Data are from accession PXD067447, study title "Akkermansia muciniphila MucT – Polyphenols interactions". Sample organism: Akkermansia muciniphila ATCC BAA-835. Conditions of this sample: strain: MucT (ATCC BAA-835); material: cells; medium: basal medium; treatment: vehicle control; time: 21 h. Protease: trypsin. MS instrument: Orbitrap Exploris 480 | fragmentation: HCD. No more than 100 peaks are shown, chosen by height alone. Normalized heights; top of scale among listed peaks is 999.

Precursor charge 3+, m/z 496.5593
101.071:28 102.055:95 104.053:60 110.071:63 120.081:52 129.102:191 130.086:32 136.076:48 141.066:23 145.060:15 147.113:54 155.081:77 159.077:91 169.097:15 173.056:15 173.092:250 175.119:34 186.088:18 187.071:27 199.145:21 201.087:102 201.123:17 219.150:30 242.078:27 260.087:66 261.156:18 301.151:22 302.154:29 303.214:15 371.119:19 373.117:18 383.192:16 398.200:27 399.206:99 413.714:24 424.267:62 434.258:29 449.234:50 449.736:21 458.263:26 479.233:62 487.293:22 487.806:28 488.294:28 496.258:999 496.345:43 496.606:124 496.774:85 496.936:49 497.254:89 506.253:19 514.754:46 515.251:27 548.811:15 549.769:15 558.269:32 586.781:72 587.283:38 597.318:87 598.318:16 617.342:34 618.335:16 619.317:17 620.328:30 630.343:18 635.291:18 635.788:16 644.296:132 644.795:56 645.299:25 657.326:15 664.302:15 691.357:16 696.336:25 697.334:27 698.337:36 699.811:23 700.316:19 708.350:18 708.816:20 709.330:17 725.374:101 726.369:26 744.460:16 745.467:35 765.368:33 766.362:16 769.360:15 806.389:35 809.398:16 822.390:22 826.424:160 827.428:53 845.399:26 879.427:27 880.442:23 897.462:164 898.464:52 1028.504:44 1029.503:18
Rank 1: AEDGSMATQYMRK
Confidence: secure, 99%
Molecular formula: C60H98N18O22S2; Intensity explained: 46%; Backbone bonds with an ion: 12 of 12; Species: Akkermansia muciniphila; Measured neutral mass: 1486.656 Da
Assignments: 147.113: y(1) | 303.214: y(2) | 434.258: y(3) | 597.318: y(4) | 725.374: y(5) | 826.424: y(6) | 413.714: y(6)^2 | 897.462: y(7) | 449.234: y(7)^2 | 1028.504: y(8) | 514.754: y(8)^2 | 558.269: y(9)^2 | 586.781: y(10)^2 | 644.296: y(11)^2 | 708.816: y(12)^2 | 201.087: b(2) | 129.102: y(1)-H2O | 130.086: y(1)-NH3 | 708.350: y(5)-NH3 | 809.398: y(6)-NH3 | 880.442: y(7)-NH3 | 635.291: y(11)-H2O^2 | 699.811: y(12)-H2O^2 | 173.092: a(2) | 145.060: internal GS | 173.056: internal DG | 242.078: internal DGS-H2O | 260.087: internal DGS | 301.151: internal ATQ | 101.071: imm. Q | 102.055: imm. E | 104.053: imm. M | 136.076: imm. Y | 449.736: y(7)^2+i | 515.251: y(8)^2+i | 587.283: y(10)^2+i | 598.318: y(4)+i | 635.788: y(11)-H2O^2+i | 644.795: y(11)^2+i | 645.299: y(11)^2+2i | 700.316: y(12)-H2O^2+i | 827.428: y(6)+i | 898.464: y(7)+i | 1029.503: y(8)+i